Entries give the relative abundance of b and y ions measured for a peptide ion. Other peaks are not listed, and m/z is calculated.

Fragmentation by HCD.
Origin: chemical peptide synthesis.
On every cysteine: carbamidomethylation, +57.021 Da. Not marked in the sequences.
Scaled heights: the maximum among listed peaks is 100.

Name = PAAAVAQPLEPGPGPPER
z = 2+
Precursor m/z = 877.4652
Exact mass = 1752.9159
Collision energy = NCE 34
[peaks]
169.097|15 "b2"
175.119|47 "y1"
240.134|39 "b3"
311.171|72 "b4"
410.240|30 "b5"
481.277|15 "b6"
498.267|3 "y4"
609.336|9 "b7"
806.416|43 "y8"
935.458|5 "y9"
1048.542|8 "y10"
1145.595|100 "y11"
1273.654|13 "y12"
1344.691|43 "y13"
1443.759|8 "y14"
1514.796|6 "y15"
$$$$

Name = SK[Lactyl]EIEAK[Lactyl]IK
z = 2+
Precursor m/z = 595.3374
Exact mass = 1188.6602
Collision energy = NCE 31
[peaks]
147.113|29 "y1"
260.197|10 "y2"
288.155|91 "b2"
330.166|11 "b5(2+)"
417.198|62 "b3"
460.313|13 "y3"
531.350|30 "y4"
551.821|11 "y8(2+)"
659.325|1 "b5"
660.393|53 "y5"
730.362|3 "b6"
773.477|49 "y6"
902.519|100 "y7"
930.478|1 "b7"
1043.562|1 "b8"
1102.635|1 "y8"
$$$$

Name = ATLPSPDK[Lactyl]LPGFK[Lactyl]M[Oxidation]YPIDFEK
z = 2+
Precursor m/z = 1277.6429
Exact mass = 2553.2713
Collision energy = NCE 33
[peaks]
147.113|16 "y1"
173.092|9 "b2"
276.155|8 "y2"
286.176|4 "b3"
383.229|5 "b4"
423.224|23 "y3"
538.251|31 "y4"
748.388|100 "y6"
780.376|5 "y12(2+)"
882.457|7 "b8"
911.451|33 "y7"
994.490|13 "y15(2+)"
1058.486|12 "y8"
1258.602|8 "y9"
1462.692|8 "y11"
1559.745|70 "y12"
1672.829|4 "y13"
$$$$

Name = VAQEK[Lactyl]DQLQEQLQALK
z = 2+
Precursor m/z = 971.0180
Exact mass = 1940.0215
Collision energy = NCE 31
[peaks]
147.113|76 "y1"
171.113|63 "b2"
260.197|67 "y2"
299.171|87 "b3"
331.234|100 "y3"
428.214|70 "b4"
459.293|84 "y4"
479.272|1 "y8(2+)"
492.753|1 "b8(2+)"
572.377|57 "y5"
628.330|33 "b5"
685.333|11 "b11(2+)"
700.435|58 "y6"
741.875|1 "b12(2+)"
743.357|23 "b6"
757.415|2 "y12(2+)"
829.478|59 "y7"
841.423|3 "b14(2+)"
871.416|18 "b7"
885.965|4 "y14(2+)"
897.965|1 "b15(2+)"
921.484|4 "y15(2+)"
957.536|81 "y8"
984.500|27 "b8"
1070.620|83 "y9"
1112.558|4 "b9"
1198.679|33 "y10"
1241.601|5 "b10"
1313.706|94 "y11"
1369.659|3 "b11"
1482.743|7 "b12"
1513.822|37 "y12"
1642.865|22 "y13"
1770.923|1 "y14"
1841.960|1 "y15"
$$$$

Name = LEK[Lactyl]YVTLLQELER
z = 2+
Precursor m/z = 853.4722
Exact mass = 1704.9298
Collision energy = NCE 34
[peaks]
175.119|17 "y1"
243.134|8 "b2"
304.162|6 "y2"
417.246|7 "y3"
443.250|50 "b3"
546.288|9 "y4"
606.313|4 "b4"
674.347|19 "y5"
705.382|1 "b5"
787.431|34 "y6"
806.429|1 "b6"
900.515|25 "y7"
1001.563|100 "y8"
1100.631|65 "y9"
1263.694|65 "y10"
1463.810|15 "y11"
$$$$

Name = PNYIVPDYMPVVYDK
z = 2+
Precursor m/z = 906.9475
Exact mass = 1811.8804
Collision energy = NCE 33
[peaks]
147.113|5 "y1"
212.103|63 "b2"
262.140|4 "y2"
375.166|100 "b3"
425.203|13 "y3"
488.250|29 "b4"
524.271|11 "y4"
587.319|6 "b5"
623.340|1 "y5"
663.326|1 "y11(2+)"
720.393|40 "y6"
851.433|5 "y7"
1014.496|6 "y8"
1093.502|1 "b9"
1129.523|2 "y9"
1226.576|40 "y10"
1325.645|10 "y11"
1438.729|3 "y12"
1601.792|1 "y13"
$$$$